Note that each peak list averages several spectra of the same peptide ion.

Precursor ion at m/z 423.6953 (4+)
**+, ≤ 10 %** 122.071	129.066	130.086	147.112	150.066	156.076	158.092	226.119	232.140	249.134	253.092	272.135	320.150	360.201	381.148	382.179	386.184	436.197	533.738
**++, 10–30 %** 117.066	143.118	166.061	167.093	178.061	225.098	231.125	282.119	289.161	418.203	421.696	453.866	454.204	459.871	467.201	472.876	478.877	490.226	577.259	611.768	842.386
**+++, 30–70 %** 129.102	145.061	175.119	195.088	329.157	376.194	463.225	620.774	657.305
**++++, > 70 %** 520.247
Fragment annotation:
175.119: y1
232.140: y2
376.194: y4
463.225: y5
520.247: y6
657.305: y7
329.157: y7^2+
842.386: y9
421.696: y9^2+
490.226: y10^2+
533.738: y11^2+
577.259: y12^2+
620.774: y13^2+
459.871: y14^3+
478.877: y15^3+
145.061: b2
454.204: b10^2+
158.092: y1-17
320.150: y7-18^2+
611.768: y13-18^2+
117.066: a2
167.093: GH-28 internal
195.088: GH internal
225.098: HS internal
282.119: GHS internal
Rank 1: SGLGHSSSHGQHGSGSGR - high
Monoisotopic mass: 1690.7520 Da
Organism: Homo sapiens

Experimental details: In terms of species, the sample is from Homo sapiens. The spectra were recorded with HCD fragmentation.